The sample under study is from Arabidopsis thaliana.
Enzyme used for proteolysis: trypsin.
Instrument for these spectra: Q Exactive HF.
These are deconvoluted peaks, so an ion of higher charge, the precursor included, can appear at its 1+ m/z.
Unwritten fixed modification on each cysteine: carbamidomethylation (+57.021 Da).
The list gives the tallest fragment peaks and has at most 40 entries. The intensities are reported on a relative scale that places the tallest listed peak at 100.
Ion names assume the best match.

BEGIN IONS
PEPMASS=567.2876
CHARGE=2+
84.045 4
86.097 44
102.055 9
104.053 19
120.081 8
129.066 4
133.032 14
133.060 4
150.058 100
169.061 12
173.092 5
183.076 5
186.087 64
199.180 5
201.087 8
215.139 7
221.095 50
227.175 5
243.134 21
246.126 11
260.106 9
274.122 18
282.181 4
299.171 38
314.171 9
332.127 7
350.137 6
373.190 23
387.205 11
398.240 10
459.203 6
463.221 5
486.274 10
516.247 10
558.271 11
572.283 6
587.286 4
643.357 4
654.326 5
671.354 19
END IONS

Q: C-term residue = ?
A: Methionine, symbol M.

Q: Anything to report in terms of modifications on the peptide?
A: No, there is none to report.

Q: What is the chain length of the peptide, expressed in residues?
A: Peptide length = 10 residues.

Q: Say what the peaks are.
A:
mz,ion
150.058,y1 +M
221.095,y2 +A
350.137,y3 +E
463.221,y4 +I
186.087,b2 +GQ
299.171,b3 +I
398.240,b4 +V
558.271,b5 +C
671.354,b6 +I
332.127,y3-18
169.061,b2-17
654.326,b6-17
643.357,a6
173.092,internal-EA-28
183.076,internal-EA-18
199.180,internal-II-28
201.087,internal-EA
215.139,internal-IE-28
227.175,internal-II
243.134,internal-IE
246.126,internal-CI-28
260.106,internal-VC
274.122,internal-CI
314.171,internal-IEA
373.190,internal-IVC
387.205,internal-CII
486.274,internal-IVCI
516.247,internal-CIIE
84.045,E-18 immonium
86.097,L/I immonium
102.055,E immonium
104.053,M immonium

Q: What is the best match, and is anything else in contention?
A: GQIVCIIEAM
Match confidence: 0.99

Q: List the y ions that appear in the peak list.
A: y1, y2, y3 and y4.

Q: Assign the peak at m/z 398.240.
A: m/z 398.240 is due to b4, that is, the first 4 residues (GQIV), charge 1+.

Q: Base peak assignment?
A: m/z 150.058: y1, the last residue (M), charge 1+.